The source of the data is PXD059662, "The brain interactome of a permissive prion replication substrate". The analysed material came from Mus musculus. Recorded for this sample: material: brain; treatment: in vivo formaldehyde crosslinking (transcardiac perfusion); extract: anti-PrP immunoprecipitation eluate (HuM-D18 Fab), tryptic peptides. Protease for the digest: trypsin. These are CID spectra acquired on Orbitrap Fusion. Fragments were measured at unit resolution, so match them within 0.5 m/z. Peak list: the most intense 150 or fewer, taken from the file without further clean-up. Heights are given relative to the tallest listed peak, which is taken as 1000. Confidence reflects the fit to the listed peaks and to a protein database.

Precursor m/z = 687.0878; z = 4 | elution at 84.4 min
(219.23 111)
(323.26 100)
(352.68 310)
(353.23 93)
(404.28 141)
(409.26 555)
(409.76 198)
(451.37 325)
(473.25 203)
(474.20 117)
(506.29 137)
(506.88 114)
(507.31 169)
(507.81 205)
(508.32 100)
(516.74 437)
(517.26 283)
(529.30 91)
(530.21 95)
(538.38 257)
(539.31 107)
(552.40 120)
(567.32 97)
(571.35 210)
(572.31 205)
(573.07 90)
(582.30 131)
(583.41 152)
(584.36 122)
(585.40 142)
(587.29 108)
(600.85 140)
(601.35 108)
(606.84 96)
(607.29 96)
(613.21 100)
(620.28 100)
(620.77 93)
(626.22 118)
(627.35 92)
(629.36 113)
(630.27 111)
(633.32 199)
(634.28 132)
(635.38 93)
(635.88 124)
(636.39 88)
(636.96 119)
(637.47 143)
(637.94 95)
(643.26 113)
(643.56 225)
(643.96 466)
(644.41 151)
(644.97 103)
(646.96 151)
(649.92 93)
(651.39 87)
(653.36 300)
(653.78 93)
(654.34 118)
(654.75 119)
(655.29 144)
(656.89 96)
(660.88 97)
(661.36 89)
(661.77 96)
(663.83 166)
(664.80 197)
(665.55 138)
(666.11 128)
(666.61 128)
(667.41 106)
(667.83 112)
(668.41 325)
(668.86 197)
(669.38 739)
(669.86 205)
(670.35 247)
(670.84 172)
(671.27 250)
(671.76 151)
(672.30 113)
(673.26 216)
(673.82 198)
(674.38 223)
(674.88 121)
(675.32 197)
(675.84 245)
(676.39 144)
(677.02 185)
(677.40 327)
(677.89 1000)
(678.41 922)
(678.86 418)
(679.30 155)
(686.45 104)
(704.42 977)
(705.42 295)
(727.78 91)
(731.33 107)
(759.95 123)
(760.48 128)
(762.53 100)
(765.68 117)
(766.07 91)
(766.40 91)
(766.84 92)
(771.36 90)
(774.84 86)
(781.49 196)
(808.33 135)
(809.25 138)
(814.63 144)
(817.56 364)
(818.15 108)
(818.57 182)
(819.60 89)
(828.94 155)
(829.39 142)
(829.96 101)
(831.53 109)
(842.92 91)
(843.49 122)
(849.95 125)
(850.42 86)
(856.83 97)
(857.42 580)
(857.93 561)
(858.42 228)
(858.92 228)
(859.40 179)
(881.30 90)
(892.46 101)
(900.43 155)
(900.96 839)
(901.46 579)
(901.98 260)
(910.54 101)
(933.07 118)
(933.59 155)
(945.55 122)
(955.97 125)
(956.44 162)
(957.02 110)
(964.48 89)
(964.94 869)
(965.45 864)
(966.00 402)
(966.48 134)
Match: (itraq8)-VDNALQSGN(deam)SQESVTEQDSK(itraq8)
Probability correct: 45%
Other contenders: (itraq8)-VDNALQSGNSQ(deam)ESVTEQDSK(itraq8) [35%]
Too few site-determining ions to place the modification firmly.
Interpreted peaks (best match): 404.28 (b(1)), 451.37 (y(1)), 538.38 (y(2)), 539.31 (y(2) isotope), 633.32 (b(3)), 653.36 (y(3)), 704.42 (b(4)), 705.42 (b(4) isotope), 771.36 (y(11)^2), 781.49 (y(4)), 817.56 (b(5)), 828.94 (y(12)^2), 857.42 (y(13)^2), 900.96 (y(14)^2), 910.54 (y(5)), 945.55 (b(6)), 964.94 (y(15)^2)